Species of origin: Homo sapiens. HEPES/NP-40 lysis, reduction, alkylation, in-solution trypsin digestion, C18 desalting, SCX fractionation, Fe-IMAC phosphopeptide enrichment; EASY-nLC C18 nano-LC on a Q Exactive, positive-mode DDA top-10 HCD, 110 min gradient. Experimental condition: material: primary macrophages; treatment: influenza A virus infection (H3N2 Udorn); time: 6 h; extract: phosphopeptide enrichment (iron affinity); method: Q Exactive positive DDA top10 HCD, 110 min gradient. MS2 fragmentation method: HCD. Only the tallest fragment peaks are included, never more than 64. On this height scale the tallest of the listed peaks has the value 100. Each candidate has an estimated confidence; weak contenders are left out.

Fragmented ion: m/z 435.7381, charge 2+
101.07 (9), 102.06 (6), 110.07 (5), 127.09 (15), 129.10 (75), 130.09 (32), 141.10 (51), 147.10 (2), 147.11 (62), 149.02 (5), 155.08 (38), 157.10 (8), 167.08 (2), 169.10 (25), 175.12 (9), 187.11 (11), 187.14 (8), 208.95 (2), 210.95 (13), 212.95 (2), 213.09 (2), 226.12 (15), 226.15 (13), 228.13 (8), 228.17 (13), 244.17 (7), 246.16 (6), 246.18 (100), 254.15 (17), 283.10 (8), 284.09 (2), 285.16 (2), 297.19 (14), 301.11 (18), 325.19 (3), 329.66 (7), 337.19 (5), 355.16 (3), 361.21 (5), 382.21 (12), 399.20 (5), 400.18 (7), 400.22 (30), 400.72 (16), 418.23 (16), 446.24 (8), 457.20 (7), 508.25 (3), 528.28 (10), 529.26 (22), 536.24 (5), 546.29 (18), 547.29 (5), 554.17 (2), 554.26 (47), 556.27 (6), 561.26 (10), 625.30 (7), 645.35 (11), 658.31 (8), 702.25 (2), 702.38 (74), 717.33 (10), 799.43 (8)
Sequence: APGVQGDVK
Confidence: high, 99%
Close rivals: nothing close
Formula: C37H63N11O13 | Monoisotopic mass: 869.4607 Da | Precursor error: +1.1 ppm | Matched intensity: 78% | Cleavages seen: 8 of 8 | Source protein: Neuroblast differentiation-associated protein AHNAK (AHNAK, Q09666) | Location: 522-530 | Species: Homo sapiens | Precursor neutral mass: 869.462 Da
Peak assignments:
| m/z | ion |
|---|---|
| 147.11 | y1+ |
| 246.18 | y2+ |
| 361.21 | y3+ |
| 418.23 | y4+ |
| 546.29 | y5+ |
| 645.35 | y6+ |
| 702.38 | y7+ |
| 799.43 | y8+ |
| 400.22 | y8++ |
| 169.10 | b2+ |
| 226.12 | b3+ |
| 325.19 | b4+ |
| 625.30 | b7+ |
| 129.10 | y1-H2O+ |
| 130.09 | y1-NH3+ |
| 228.17 | y2-H2O+ |
| 528.28 | y5-H2O+ |
| 529.26 | y5-NH3+ |
| 141.10 | a2+ |
| 297.19 | a4+ |
| 127.09 | PG-CO internal |
| 155.08 | PG internal |
| 157.10 | GV internal |
| 228.13 | VQ internal |
| 254.15 | PGV internal |
| 285.16 | GVQ internal |
| 301.11 | QGD internal |
| 382.21 | PGVQ internal |
| 554.26 | PGVQGD internal |
| 101.07 | immonium Q |